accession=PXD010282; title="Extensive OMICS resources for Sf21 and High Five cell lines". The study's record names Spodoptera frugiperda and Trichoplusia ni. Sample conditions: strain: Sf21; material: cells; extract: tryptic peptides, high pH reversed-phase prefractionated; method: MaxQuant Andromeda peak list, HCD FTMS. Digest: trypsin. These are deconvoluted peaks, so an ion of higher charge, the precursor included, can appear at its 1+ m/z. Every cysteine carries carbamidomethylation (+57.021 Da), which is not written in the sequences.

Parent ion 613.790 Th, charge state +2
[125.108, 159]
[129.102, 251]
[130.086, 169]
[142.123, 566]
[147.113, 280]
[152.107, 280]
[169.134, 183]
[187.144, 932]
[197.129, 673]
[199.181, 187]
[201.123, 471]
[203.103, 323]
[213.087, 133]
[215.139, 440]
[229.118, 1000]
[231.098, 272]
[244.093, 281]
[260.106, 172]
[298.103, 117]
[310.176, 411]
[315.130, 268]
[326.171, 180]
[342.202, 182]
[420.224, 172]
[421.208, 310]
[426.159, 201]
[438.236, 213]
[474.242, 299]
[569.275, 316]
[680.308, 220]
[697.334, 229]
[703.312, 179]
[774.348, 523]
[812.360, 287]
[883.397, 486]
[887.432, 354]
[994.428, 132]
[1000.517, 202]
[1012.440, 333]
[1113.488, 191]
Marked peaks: a2 187.144 | b2-H2O 197.129 | y7 883.397 | b2 215.139 | y2 310.176 | y8 1012.440 | int. TE-CO 203.103 | y4 569.275 | y3-NH3 421.208 | y6 812.360 | int. DQ 244.093 | y1 147.113 | int. TE 231.098 | int. ADQ 315.130 | y1-H2O 129.102 | y5 697.334 | y5-NH3 680.308 | y3 438.236 | y9 1113.488 | b3-H2O 326.171 | int. QM 260.106 | y3-H2O 420.224 | y1-NH3 130.086 | int. TE-H2O 213.087 | y8-H2O 994.428
Top candidate: LTEADQMQYK [confident]
Mods: none
Molecular formula: C52H83N13O19S
Monoisotopic mass: 1225.5649 Da
Backbone bonds with an ion: 9 of 9
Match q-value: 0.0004
Observed mass: 1225.565 Da
Order not fixed by the main ion series: none